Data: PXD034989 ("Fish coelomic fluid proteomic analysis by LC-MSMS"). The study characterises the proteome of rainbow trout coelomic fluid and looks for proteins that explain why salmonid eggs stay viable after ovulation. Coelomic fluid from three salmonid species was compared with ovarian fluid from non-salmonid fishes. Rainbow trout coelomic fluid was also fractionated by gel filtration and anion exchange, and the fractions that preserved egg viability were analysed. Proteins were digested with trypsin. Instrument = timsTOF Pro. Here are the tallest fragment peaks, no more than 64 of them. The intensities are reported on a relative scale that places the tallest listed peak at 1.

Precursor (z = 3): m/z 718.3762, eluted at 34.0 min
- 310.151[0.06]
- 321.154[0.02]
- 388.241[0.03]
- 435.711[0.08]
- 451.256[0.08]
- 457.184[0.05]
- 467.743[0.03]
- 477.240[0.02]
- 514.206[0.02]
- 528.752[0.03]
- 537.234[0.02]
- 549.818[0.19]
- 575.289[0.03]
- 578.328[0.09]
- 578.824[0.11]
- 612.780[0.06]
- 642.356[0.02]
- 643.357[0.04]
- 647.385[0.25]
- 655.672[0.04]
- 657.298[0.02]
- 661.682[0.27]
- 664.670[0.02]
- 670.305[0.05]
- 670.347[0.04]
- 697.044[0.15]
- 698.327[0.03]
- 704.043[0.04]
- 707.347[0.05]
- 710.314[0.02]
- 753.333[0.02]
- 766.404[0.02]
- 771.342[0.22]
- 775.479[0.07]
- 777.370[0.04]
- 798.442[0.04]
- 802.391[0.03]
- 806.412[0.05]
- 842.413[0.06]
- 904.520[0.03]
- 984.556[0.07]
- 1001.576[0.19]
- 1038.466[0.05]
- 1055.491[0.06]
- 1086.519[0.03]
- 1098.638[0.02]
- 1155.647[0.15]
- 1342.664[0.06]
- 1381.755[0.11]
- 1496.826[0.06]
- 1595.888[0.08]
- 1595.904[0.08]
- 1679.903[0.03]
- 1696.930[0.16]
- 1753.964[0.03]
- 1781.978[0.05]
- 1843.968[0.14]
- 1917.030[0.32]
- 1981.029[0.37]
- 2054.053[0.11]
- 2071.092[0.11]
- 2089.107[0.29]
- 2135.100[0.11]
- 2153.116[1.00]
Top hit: TAHM(+15.99)TVNVQGPPEKPVIYR
Estimated confidence: firm, 99%
Alternatives: -
Modifications: oxidation on M4; Molecular formula: C95H153N27O28S; Matched intensity: 69%; Precursor neutral mass: 2152.107 Da; Order not fixed by the main ion series: T1-A2, V16-R19
Fragment ions: 2153.116 [precursor] | 1981.029 [y17] | 1917.030 [y17-CH4SO] | 647.385 [y5] | 771.342 [b7] | 1001.576 [y8] | 549.818 [y9^2] | 1696.930 [y15] | 697.044 [precursor-CH4SO^3] | 1155.647 [y10] | 1843.968 [y16] | 578.824 [y10^2 M+1] | 578.328 [y10^2] | 435.711 [b8^2] | 1595.888 [y14] | 984.556 [y8-NH3] | 775.479 [y6] | 1496.826 [y13] | 1055.491 [b10] | 310.151 [b3] | 707.347 [b7-CH4SO] | 806.412 [b8-CH4SO] | 1038.466 [b10-NH3] | 457.184 [b4] | 798.442 [y14^2] | 904.520 [y7] | 1679.903 [y15-NH3] | 388.241 [y6^2] | 802.391 [b15^2] | 657.298 [b6] | 1098.638 [y9] | 321.154 [y2-NH3] | 753.333 [b7-H2O] | 642.356 [y11^2]